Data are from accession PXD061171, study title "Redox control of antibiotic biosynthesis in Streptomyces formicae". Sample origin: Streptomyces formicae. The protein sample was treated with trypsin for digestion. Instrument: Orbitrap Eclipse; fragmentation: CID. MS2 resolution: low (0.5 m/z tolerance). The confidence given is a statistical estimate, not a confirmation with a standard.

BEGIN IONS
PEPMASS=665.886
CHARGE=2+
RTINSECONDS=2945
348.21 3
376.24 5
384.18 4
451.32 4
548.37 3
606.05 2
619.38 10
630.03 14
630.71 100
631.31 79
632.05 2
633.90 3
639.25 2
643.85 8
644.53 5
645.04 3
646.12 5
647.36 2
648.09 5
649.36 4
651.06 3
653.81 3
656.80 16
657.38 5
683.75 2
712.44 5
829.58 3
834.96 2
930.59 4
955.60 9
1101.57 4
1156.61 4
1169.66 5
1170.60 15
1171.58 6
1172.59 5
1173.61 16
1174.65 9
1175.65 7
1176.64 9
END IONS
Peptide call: (tmtpro)-ATAAPLTPER - strong
Modified residues: a TMTpro tag on the N-terminus
Elemental formula: C52[13C]7H100N14[15N]2O18
Explained intensity: 16%
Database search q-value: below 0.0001
Protein's organism: Streptomyces formicae
Order not shown by the fragments: T2-A3, P5-L6, P8-E9
Peak identities: [(376.24, "b1"), (384.18, "y3-NH3"), (548.37, "b3"), (619.38, "b4"), (656.80, "precursor-H2O 2+"), (712.44, "y6"), (829.58, "b6"), (930.59, "b7"), (955.60, "y9"), (1156.61, "b9")]